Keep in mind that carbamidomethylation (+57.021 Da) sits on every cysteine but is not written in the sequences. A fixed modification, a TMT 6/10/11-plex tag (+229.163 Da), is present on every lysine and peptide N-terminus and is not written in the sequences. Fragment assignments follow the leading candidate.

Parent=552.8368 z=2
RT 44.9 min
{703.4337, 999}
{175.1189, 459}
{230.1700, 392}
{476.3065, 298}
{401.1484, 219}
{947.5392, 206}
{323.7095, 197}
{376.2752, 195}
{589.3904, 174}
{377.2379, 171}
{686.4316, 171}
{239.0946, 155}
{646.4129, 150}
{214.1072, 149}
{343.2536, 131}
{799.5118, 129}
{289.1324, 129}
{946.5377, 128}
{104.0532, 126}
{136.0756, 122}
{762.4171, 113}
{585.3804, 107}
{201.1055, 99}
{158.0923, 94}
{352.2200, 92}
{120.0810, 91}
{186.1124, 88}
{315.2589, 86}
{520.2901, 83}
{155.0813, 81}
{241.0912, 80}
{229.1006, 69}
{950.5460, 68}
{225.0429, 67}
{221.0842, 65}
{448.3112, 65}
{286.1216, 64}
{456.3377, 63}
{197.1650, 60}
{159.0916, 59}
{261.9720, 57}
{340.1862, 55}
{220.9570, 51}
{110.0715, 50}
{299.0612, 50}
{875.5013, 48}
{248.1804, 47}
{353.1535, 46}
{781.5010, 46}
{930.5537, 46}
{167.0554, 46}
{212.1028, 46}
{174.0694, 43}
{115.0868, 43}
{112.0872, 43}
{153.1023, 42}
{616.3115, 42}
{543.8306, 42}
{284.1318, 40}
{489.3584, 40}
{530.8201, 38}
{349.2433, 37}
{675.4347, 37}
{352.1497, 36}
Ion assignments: y1 +R = 175.1189, y4 +TIM = 520.2901, y6 +LE = 762.4171, b1 +I = 343.2536, b2 +L = 456.3377, b3 +E = 585.3804, b4 +T = 686.4316, b5 +I = 799.5118, b6 +M = 930.5537, y1-NH3 = 158.0923, y2-NH3 = 289.1324, b5-H2O = 781.5010, a1 = 315.2589, precursor-H2O(2+) = 543.8306, imm M = 104.0532, imm R-NH3 = 112.0872, cleaved tag = 230.1700
Proposed peptides:
#1 ILETIMR - 0.70
#2 LIETLMR - 0.25
Neutral mass: 1103.659 Da

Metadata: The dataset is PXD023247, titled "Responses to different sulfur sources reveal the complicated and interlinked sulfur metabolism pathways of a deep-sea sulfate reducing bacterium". Source species: Oceanidesulfovibrio marinus. Sample conditions: run type: fraction series; strain: CS1; material: cells. Peptides were generated by digestion with trypsin. Setup: Q Exactive Plus, HCD.